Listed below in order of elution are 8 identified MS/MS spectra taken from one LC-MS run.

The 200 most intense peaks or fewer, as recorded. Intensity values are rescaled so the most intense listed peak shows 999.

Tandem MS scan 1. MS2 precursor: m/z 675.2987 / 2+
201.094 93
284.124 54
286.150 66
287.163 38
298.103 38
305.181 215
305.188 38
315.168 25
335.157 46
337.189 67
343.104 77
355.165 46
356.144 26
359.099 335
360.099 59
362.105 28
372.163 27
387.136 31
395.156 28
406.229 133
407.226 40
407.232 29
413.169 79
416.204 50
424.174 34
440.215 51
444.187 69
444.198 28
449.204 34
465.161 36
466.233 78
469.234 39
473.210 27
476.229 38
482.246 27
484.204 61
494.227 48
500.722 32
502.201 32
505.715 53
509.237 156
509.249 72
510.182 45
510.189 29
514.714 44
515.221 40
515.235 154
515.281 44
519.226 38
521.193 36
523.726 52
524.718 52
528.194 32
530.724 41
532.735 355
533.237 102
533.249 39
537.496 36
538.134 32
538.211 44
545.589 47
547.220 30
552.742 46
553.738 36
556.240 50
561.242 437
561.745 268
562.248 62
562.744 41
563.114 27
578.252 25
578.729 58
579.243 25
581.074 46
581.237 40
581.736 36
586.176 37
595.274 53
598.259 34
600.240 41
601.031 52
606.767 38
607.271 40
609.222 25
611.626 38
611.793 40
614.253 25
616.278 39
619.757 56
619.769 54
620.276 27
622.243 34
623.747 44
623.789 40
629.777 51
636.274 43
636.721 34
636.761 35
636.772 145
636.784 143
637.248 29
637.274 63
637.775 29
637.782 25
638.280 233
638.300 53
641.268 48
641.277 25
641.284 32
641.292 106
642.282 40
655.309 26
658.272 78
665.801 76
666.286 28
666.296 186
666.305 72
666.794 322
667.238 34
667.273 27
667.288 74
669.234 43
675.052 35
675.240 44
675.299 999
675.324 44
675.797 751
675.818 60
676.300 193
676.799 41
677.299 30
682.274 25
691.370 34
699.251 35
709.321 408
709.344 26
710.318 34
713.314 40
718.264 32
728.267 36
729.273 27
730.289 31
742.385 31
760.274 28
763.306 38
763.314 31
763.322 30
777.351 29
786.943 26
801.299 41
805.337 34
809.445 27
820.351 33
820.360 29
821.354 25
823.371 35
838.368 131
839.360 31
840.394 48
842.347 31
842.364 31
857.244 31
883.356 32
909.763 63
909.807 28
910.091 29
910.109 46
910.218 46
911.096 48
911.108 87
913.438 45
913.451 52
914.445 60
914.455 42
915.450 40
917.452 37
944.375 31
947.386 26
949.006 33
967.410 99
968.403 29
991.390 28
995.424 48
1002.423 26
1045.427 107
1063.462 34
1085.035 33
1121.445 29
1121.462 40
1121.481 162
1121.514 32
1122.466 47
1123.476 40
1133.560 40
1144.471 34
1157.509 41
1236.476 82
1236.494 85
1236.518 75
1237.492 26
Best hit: LDGPEEAECTKTG
ID confidence: high
Modified residues: none | Monoisotopic mass: 1348.5817 Da | Bonds covered: 10 of 12
Matched peaks: parent^2 = 675.30; parent^2+i = 675.80; y11^2 = 561.24; y7 = 709.32; y10^2 = 532.74; parent-NH3^2 = 666.79; y11^2+i = 561.75; y6 = 638.28; y3 = 305.18; parent^2+2i = 676.30; parent-H2O^2 = 666.30; y11 = 1121.48; y5 = 509.24; y4 = 406.23; y8 = 838.37; b10 = 1045.43; y10^2+i = 533.24; y9 = 967.41; y12 = 1236.49; GPEE internal = 413.17; y11^2+2i = 562.25; y9^2 = 484.20; GPE internal = 284.12; y10-H2O^2 = 523.73; b5-H2O = 494.23; b6 = 641.27; y7^2 = 355.17; y11^2+3i = 562.74; parent^2+3i = 676.80; y8-H2O = 820.35; b9 = 944.38; y4+i = 407.23; PEE internal = 356.14; y12+i = 1237.49; b11-H2O^2 = 578.25; y8-H2O+i = 821.35

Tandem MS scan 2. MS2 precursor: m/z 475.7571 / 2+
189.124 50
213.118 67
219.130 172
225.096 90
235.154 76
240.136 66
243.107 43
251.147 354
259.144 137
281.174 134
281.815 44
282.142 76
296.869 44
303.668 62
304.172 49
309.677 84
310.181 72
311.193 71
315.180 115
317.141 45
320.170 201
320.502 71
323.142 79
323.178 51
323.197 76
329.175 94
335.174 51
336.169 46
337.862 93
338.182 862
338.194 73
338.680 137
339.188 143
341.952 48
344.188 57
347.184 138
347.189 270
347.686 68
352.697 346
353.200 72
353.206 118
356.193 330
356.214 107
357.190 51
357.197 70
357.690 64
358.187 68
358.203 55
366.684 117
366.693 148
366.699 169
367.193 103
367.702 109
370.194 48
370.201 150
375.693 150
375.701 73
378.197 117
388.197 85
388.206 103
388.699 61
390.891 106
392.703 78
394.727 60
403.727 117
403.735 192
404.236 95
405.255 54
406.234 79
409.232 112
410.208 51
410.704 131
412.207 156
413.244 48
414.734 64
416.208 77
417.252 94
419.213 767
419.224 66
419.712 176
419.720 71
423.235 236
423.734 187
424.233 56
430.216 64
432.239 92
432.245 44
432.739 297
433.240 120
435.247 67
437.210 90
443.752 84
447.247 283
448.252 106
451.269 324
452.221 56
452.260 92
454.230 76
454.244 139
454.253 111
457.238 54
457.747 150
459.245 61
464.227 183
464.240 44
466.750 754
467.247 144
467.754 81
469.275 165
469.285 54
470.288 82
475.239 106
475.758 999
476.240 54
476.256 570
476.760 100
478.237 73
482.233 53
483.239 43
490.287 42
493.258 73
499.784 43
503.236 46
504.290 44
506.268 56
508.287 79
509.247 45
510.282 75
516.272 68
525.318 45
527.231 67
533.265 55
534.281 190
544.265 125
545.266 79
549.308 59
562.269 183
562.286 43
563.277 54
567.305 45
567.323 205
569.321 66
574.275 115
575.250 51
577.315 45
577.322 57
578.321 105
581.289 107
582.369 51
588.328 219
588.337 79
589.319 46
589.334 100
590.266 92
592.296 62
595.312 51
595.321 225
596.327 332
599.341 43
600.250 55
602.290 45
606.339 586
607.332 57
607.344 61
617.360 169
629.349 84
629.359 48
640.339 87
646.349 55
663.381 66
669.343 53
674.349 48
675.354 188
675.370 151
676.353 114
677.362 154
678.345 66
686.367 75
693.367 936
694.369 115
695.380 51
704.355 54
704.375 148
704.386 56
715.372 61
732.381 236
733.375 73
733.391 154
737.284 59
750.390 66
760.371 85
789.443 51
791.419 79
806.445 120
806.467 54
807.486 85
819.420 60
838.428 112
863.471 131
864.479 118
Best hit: SGLSHLHSL
ID confidence: high
Modified residues: none | Monoisotopic mass: 949.4981 Da | Bonds covered: 8 of 8 | Organism: Mus musculus
Matched peaks: parent^2 = 475.76; y6 = 693.37; y3-H2O = 338.18; parent-H2O^2 = 466.75; y5 = 606.34; parent^2+i = 476.26; y3 = 356.19; y4-H2O = 451.27; y6^2 = 347.19; y8-H2O^2 = 423.24; b7 = 732.38; b6 = 595.32; y5-H2O = 588.33; a6 = 567.32; y6-H2O = 675.35; y8-H2O^2+i = 423.73; b5-H2O = 464.23; y2 = 219.13; y4 = 469.28; b7+i = 733.39; b7^2 = 366.69; parent-H2O^2+i = 467.25; y3-H2O+i = 339.19; y8 = 863.47; y7 = 806.45; y8+i = 864.48; y7^2 = 403.73; y6+i = 694.37; y6-H2O+i = 676.35; SHLH internal = 475.24; b7^2+i = 367.19; HLH internal = 388.21; parent^2+2i = 476.76; y5-H2O+i = 589.33; y8^2 = 432.24; parent-H2O^2+2i = 467.75; a8 = 791.42; y3+i = 357.20; b3-H2O = 240.14; b7-H2O^2 = 357.69; y5^2 = 303.67; y5+i = 607.34; y7-H2O^2 = 394.73; b8 = 819.42; y8-H2O^2+2i = 424.23; a7 = 704.39; SHLH internal+i = 476.24; b5 = 482.23; b8^2 = 410.21; y5^2+i = 304.17; b6-H2O = 577.32

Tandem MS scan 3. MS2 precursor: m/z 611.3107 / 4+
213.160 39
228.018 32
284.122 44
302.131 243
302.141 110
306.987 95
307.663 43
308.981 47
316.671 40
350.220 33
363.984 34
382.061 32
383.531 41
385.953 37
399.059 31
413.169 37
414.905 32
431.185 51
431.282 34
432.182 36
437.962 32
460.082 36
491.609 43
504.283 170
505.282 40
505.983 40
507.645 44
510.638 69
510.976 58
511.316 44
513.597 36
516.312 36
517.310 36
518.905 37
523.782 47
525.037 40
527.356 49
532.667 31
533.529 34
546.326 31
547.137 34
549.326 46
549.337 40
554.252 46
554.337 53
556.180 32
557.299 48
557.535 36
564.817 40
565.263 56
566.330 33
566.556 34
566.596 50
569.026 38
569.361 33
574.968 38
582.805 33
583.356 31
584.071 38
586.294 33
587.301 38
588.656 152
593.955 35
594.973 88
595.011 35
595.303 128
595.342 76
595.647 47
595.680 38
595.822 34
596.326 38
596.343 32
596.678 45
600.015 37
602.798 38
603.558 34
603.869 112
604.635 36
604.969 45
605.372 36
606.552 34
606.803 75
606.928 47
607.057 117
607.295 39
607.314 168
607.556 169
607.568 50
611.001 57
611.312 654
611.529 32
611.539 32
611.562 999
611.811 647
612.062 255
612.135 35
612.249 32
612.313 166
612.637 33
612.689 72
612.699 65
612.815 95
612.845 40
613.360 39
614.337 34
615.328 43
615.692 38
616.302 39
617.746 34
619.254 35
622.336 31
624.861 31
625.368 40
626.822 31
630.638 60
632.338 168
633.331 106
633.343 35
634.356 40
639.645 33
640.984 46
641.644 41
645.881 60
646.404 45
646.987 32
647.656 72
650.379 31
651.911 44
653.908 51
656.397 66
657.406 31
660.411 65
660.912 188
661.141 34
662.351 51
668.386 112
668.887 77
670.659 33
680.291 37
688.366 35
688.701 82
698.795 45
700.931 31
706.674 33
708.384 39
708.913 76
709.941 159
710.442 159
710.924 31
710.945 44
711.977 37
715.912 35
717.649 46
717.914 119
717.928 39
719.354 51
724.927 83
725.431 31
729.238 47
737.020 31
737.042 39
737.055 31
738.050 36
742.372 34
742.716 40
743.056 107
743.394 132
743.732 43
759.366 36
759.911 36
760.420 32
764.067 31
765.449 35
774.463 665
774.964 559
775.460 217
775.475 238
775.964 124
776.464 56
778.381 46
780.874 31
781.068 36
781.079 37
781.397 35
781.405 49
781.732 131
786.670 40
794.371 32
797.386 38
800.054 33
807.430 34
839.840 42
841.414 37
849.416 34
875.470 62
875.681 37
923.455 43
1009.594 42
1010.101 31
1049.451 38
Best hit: TDYGKDLMEKAKTSEIQSQAKA
ID confidence: fairly high
Modified residues: none | Monoisotopic mass: 2441.2108 Da | Bonds covered: 11 of 21 | Organism: Mus musculus
Matched peaks: parent^4+i = 611.56; parent^4 = 611.31; parent^4+2i = 611.81; parent^4+3i = 612.06; y5 = 504.28; y6 = 632.34; parent-NH3^4 = 607.06; y19^3+i = 688.70; parent-H2O^4 = 606.80; b5 = 565.26; b15^3 = 566.60; y21^3+i = 781.41; y6-H2O^2 = 307.66; y6^2 = 316.67; y5+i = 505.28; y20^3 = 742.72; y11-NH3^2 = 587.30; y11^2+i = 596.33; b6 = 680.29; y21^3 = 781.07; y14^2 = 759.91; y6+i = 633.34; y19^3 = 688.37; y21^3+i = 781.40; y11^2 = 595.82; y6-H2O = 614.34; b20^3 = 742.37; b15^2 = 849.42; b17^3 = 646.99; y12-H2O^2 = 622.34

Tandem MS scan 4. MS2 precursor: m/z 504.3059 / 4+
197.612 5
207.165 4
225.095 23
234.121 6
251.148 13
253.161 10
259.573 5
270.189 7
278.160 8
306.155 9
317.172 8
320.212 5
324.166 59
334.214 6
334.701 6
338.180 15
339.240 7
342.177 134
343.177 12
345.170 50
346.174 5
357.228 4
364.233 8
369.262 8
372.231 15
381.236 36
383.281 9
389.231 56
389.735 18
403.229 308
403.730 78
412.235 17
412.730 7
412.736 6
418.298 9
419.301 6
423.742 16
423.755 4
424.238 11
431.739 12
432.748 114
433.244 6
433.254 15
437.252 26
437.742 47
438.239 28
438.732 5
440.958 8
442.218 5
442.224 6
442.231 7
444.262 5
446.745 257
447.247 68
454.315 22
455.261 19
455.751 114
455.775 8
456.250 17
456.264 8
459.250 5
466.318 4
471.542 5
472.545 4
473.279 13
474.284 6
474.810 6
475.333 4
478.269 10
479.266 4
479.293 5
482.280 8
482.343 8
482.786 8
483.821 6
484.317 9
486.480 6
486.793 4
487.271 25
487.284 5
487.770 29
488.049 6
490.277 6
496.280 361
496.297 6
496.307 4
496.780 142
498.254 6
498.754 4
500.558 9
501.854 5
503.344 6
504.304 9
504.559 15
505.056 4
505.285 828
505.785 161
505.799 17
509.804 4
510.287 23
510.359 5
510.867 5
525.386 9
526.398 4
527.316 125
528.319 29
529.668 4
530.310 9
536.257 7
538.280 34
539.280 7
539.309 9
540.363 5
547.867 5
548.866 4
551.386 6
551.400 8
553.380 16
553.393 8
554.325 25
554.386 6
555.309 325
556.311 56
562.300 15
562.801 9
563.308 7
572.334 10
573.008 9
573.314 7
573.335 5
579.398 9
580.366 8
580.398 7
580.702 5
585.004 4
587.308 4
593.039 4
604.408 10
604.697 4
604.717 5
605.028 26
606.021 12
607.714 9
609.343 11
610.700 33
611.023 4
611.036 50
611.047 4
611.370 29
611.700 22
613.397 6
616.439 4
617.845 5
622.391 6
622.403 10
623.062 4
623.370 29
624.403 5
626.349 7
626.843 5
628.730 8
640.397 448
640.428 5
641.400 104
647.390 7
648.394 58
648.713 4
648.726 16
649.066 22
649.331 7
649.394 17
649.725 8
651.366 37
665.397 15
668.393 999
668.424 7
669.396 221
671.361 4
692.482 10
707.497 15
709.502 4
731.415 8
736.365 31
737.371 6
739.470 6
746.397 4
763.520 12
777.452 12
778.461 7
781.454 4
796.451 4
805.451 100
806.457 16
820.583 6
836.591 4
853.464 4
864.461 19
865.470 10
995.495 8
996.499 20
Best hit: ALIRVPLKKMKSIRETM
ID confidence: fairly high
Modified residues: none | Monoisotopic mass: 2013.1955 Da | Bonds covered: 12 of 16 | Organism: Mus musculus
Matched peaks: y16^3 = 648.39; y15^3+i = 611.04; y15^3 = 610.70; y6 = 736.37; y15^3+2i = 611.37; b4 = 454.32; y15^3+3i = 611.70; y16^3+2i = 649.07; y7 = 864.46; y16^3+i = 648.73; b5 = 553.38; parent^4+i = 504.56; y9^2 = 562.30; b7 = 763.52; y7+i = 865.47; y14^3 = 573.01; parent^4 = 504.30; y9^2+i = 562.80; a5 = 525.39; y12^2 = 731.42; y8 = 995.50; y5 = 649.33; y9^2+2i = 563.31; y10^2 = 626.35; b5+i = 554.39; y6+i = 737.37; y8^2 = 498.25; b16^3 = 622.39; b9^2 = 510.36; y8^2+i = 498.75

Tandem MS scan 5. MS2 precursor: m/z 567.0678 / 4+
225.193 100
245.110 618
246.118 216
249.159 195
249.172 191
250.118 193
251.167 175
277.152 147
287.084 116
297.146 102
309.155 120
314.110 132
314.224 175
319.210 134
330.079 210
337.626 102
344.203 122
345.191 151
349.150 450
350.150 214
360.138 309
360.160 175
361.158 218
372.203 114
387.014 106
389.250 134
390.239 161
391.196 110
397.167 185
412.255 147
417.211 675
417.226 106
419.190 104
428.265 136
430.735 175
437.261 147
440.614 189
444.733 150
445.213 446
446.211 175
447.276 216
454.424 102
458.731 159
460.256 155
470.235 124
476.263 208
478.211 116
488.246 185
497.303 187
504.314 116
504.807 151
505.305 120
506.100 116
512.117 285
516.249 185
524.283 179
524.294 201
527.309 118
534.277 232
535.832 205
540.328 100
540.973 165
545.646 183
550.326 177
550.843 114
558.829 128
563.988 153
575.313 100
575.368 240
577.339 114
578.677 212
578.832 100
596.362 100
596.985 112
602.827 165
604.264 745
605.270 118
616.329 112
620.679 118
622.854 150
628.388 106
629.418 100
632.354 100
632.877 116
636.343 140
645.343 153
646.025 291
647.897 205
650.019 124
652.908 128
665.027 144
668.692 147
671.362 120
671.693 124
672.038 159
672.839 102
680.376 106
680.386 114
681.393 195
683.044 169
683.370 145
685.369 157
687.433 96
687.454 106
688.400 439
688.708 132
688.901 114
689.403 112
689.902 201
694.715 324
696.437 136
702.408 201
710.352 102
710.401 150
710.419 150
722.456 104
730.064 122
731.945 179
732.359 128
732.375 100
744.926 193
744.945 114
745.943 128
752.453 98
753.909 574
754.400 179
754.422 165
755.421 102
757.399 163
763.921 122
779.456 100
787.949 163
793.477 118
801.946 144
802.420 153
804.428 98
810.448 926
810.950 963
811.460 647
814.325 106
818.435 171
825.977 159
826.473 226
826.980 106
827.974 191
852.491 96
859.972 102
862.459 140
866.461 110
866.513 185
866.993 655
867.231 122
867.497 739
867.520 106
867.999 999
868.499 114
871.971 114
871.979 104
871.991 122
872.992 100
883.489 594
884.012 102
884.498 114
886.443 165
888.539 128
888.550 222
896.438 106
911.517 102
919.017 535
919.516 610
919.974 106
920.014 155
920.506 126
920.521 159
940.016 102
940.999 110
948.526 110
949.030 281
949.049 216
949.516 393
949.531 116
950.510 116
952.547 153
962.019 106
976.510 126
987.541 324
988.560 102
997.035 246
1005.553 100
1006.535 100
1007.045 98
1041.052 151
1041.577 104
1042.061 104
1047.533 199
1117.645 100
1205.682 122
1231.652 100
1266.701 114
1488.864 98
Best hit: ALANYILFKGKWKKPFDPE
ID confidence: fairly high
Modified residues: none | Monoisotopic mass: 2264.2358 Da | Bonds covered: 13 of 18
Matched peaks: y14^2+2i = 868.00; y13^2+i = 810.95; y13^2 = 810.45; y5 = 604.26; y14^2+i = 867.50; y14^2 = 866.99; y2 = 245.11; y12^2 = 753.91; y3 = 360.14; y16-NH3^2 = 997.04; b5-NH3 = 516.25; y7^2 = 430.74; y17^2 = 1041.05; y13-NH3^2 = 801.95; y6 = 732.36; y11-H2O^2 = 671.36; y5+i = 605.27; y14^2+3i = 868.50; y10^2 = 616.33; y15^2 = 948.53; y11^2 = 680.38; y15-NH3^2 = 940.02; y16^2 = 1005.55; y10 = 1231.65

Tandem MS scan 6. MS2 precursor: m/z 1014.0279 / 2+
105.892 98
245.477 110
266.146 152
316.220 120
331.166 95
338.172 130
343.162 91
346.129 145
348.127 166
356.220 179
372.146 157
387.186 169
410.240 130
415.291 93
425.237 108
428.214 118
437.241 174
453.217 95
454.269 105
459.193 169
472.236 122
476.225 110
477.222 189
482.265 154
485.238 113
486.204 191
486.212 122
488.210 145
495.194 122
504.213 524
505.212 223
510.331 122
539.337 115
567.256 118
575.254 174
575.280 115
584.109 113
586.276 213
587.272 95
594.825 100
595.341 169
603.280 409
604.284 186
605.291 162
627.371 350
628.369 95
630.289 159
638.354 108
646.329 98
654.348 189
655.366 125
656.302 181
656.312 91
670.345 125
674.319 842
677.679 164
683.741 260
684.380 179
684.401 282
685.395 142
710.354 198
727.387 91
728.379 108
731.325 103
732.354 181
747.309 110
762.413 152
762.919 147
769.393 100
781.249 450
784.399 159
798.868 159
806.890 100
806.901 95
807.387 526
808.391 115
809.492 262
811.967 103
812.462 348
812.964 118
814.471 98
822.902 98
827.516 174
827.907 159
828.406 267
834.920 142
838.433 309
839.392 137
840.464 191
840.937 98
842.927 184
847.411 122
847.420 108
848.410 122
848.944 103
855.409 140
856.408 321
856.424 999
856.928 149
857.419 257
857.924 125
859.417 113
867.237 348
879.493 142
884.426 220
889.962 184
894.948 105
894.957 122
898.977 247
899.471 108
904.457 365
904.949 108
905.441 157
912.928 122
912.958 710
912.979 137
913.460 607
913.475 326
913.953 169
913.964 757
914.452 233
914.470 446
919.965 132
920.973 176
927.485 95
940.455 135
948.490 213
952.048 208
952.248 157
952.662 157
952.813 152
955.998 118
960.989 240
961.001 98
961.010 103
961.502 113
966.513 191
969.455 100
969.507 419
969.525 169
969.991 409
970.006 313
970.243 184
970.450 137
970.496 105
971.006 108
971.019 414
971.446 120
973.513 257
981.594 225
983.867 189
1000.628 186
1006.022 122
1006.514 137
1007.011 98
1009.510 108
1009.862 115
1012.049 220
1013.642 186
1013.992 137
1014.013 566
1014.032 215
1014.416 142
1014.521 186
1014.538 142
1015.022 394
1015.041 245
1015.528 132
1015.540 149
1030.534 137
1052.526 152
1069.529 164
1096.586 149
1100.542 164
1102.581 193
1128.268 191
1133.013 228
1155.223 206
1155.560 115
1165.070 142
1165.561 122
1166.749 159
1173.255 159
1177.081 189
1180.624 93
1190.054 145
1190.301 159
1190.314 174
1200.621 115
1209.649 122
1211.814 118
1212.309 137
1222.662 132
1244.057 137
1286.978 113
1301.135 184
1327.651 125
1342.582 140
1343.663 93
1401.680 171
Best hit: GSEMVVAGKLQDQGPDVLLA
ID confidence: fairly high
Modified residues: none | Monoisotopic mass: 2026.0405 Da | Bonds covered: 12 of 19 | Organism: Mus musculus
Matched peaks: b17^2 = 856.42; b7 = 674.32; b18^2+2i = 913.96; b18^2 = 912.96; b18^2+i = 913.46; b5 = 504.21; b18^2+3i = 914.47; b19^2 = 969.51; b6 = 603.28; b18-NH3^2 = 904.46; y6 = 627.37; y8 = 812.46; b19^2+i = 970.01; y7 = 684.40; parent^2+2i = 1015.04; b19-NH3^2 = 960.99; b5+i = 505.21; parent^2 = 1014.03; b5-H2O = 486.20; b6+i = 604.28; b7-H2O = 656.30; y15^2 = 762.41; b17^2+i = 856.93; parent^2+3i = 1015.54; y15^2+i = 762.92; parent^2+i = 1014.54; y3 = 316.22; LQDQ internal = 485.24; PDVL internal = 425.24; b17-H2O^2 = 847.42; y16^2 = 811.97; b16^2 = 806.89; y6+i = 628.37; y9 = 927.49; y4 = 415.29; b13 = 1343.66

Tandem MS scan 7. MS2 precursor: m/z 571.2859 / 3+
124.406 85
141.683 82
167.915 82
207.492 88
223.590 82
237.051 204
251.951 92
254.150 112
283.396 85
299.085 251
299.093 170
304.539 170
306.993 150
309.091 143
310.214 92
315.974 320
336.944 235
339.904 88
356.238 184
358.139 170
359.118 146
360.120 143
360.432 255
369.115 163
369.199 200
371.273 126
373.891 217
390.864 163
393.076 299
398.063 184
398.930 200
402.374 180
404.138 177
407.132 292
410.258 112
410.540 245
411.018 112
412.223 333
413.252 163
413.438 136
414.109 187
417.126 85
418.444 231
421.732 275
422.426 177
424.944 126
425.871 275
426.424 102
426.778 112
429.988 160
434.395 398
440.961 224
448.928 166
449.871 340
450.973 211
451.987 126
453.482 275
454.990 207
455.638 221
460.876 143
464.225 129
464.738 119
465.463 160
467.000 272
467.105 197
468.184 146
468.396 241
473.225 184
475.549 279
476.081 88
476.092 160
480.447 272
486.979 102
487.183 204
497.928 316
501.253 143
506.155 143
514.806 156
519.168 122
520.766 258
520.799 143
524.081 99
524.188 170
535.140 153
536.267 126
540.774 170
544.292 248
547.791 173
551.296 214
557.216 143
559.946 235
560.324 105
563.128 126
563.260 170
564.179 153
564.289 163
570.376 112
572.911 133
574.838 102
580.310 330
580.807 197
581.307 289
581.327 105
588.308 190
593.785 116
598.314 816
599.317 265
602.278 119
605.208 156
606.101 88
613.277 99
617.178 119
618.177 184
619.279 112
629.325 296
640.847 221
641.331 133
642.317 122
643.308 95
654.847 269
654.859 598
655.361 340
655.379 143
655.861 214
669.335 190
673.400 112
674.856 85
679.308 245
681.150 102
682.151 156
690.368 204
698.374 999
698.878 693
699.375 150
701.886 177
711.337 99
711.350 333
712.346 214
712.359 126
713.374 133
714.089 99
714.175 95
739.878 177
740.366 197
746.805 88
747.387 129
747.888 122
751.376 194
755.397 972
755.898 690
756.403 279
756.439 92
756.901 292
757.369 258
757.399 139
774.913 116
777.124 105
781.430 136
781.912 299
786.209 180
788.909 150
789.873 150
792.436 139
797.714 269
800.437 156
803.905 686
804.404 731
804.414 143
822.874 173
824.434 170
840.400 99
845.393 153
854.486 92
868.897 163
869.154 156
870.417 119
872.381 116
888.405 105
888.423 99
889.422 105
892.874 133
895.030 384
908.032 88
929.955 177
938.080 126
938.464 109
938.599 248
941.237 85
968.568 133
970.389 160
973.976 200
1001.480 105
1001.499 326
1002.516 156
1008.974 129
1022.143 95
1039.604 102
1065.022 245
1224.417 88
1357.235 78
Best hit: DSNSLTRNIMEYLR
ID confidence: high
Modified residues: none | Monoisotopic mass: 1710.8359 Da | Bonds covered: 8 of 13 | Organism: Mus musculus
Matched peaks: y11^2 = 698.37; y12^2 = 755.40; y9^2 = 598.31; y11^2+i = 698.88; y12^2+i = 755.90; y10^2 = 654.86; y10^2+i = 655.36; y5 = 711.35; y4 = 580.31; b9 = 1001.50; y12^2+3i = 756.90; y12^2+2i = 756.40; y10^2+2i = 655.86; b4 = 404.14; y8^2 = 547.79; y6 = 824.43; y11^2+2i = 699.38; b9^2 = 501.25; y5+i = 712.36; b8+i = 889.42; b8 = 888.42

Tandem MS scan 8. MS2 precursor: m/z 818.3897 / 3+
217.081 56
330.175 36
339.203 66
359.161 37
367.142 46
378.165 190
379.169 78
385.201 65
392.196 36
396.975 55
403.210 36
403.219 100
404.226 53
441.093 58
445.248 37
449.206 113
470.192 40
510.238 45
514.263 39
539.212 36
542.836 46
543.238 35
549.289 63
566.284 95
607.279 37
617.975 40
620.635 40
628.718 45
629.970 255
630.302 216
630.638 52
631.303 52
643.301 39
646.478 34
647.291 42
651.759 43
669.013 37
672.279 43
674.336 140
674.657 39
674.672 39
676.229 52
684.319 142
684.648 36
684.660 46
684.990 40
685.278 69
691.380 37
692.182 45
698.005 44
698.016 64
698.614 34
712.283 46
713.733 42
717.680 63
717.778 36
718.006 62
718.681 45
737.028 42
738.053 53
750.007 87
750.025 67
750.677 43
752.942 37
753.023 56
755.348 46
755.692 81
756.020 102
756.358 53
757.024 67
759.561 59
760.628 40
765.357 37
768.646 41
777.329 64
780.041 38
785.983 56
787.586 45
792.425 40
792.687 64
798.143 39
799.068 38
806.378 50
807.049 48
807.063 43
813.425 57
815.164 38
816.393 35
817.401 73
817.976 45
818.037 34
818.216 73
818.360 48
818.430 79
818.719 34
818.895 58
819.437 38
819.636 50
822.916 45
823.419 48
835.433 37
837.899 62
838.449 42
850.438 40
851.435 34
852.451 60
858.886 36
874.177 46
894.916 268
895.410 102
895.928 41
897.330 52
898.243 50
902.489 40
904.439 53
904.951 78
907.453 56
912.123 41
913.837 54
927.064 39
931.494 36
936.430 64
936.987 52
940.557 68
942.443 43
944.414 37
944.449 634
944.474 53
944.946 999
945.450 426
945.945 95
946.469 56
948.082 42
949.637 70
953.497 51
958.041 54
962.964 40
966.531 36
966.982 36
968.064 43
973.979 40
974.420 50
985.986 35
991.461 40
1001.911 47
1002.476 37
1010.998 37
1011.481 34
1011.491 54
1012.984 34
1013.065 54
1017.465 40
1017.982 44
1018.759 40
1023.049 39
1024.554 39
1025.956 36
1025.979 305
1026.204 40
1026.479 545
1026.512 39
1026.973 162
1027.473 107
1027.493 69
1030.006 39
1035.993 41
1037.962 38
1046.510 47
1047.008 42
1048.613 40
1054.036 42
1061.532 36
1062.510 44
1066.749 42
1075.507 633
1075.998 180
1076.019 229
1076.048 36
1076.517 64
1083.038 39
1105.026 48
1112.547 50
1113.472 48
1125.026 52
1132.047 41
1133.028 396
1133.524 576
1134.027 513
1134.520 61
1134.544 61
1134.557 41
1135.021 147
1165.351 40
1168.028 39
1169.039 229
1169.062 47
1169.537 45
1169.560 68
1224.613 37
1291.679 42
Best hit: DEPQSQWDKVKDFANVYVDAV
ID confidence: fairly high
Modified residues: none | Monoisotopic mass: 2452.1547 Da | Bonds covered: 10 of 20 | Organism: Mus musculus
Matched peaks: b16^2+i = 944.95; b16^2 = 944.45; b18^2 = 1075.51; b19^2+i = 1133.52; b17^2+i = 1026.48; b19^2+2i = 1134.03; b16^2+2i = 945.45; b19^2 = 1133.03; b17^2 = 1025.98; b15^2 = 894.92; YVD internal = 378.17; b17^2+2i = 1026.97; YVDA internal = 449.21; b17^2+3i = 1027.47; b15^2+i = 895.41; y4 = 403.22; y5 = 566.28; b16^2+3i = 945.95; YVD internal+i = 379.17; b6 = 685.28; b14^2 = 837.90; b19^2+3i = 1134.52; a2 = 217.08; y4+i = 404.23; b17-NH3^2 = 1017.47; b4 = 470.19; y8 = 850.44; b10^2 = 607.28; b5-H2O = 539.21; y8+i = 851.44

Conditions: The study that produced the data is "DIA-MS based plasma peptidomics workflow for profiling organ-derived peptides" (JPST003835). Organism(s): Mus musculus. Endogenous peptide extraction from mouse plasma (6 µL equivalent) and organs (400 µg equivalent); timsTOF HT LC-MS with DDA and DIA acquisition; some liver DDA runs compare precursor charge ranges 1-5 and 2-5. Measurement was carried out with no protease digestion. MS instrument: timsTOF HT.